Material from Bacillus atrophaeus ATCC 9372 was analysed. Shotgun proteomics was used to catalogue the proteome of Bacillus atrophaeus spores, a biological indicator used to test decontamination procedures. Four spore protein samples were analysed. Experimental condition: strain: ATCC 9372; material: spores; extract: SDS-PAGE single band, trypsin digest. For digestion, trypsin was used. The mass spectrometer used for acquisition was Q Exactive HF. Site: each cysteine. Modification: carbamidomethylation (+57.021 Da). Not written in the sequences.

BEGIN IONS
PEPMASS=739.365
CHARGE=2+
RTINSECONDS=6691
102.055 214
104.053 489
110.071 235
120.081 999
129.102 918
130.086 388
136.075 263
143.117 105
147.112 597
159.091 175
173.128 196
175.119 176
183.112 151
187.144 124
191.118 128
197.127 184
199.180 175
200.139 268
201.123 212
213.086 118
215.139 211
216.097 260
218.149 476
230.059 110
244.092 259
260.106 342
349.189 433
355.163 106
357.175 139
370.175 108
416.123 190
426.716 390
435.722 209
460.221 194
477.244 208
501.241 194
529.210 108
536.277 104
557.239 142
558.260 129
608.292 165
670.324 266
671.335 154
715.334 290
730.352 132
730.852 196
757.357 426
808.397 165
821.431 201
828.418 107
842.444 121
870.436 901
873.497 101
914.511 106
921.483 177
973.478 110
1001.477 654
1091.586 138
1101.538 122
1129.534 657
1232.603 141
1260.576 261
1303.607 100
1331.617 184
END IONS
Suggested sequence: M(+15.99)QE(-18.01)GILSLMQMAK 85%
Molecular formula: C62H108N16O19S3 | Monoisotopic mass: 1476.7139 Da | Explained intensity: 57% | Backbone bonds with an ion: 9 of 12 | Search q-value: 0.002 | Source protein: Acetyl-coenzyme A carboxylase carboxyl transferase subunit beta (accD, A0ABM5LZR9) | Organism: Bacillus atrophaeus | Neutral mass: 1476.715 Da
Peak labels: y1 (147.112) | y2 (218.149) | y3 (349.189) | y4 (477.244) | y5 (608.292) | y7 (808.397) | y8 (921.483) | y10 (1091.586) | b5 (557.239) | b6 (670.324) | b7 (757.357) | b8 (870.436) | b9 (1001.477) | b10 (1129.534) | b11 (1260.576) | b12 (1331.617) | y1-18 (129.102) | y1-17 (130.086) | y2-18 (200.139) | y2-17 (201.123) | y4-17 (460.221) | a8 (842.444) | a9 (973.478) | a10 (1101.538) | prec-18^2+ (730.352) | prec-17^2+ (730.852) | int. MQ (260.106) | Imm-M (104.053)